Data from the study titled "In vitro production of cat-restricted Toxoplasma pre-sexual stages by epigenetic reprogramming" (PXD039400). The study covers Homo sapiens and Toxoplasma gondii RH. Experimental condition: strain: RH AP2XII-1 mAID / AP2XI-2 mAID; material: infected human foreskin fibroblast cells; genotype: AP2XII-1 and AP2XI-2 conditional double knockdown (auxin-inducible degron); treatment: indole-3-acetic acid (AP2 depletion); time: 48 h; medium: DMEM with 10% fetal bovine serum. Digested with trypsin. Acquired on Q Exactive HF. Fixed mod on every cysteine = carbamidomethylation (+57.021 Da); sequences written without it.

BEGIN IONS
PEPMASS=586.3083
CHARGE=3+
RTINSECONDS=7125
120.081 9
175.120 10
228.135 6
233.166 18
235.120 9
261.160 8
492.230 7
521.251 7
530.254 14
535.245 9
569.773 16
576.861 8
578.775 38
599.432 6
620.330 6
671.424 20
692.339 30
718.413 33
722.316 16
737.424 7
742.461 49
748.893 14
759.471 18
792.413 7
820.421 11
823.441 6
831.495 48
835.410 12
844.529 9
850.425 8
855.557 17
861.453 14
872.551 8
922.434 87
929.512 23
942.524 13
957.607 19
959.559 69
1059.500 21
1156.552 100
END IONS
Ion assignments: 120.081: imm F; 228.135: IGG internal; 233.166: a(2); 235.120: PH internal; 261.160: b(2); 492.230: y(4); 521.251: y(9)-H2O²⁺; 530.254: y(9)²⁺; 569.773: y(10)-H2O²⁺; 578.775: y(10)²⁺; 692.339: y(13)²⁺; 722.316: y(6); 748.893: y(14)²⁺; 835.410: y(7); 922.434: y(8); 1059.500: y(9); 1156.552: y(10)
Likeliest peptide: IFIGGLPHSITEQGCK (confidence 0.99)
Calculated mass: 1755.8978 Da
Share of listed intensity explained: 50%
Bond coverage: 8 of 15
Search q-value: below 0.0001
Protein: RNA binding motif-containing protein (BN1205_084980, A0A0F7V4G5)
Order not fixed by the main ion series: I1-F2, G4-L6, T11-E12, Q13-K16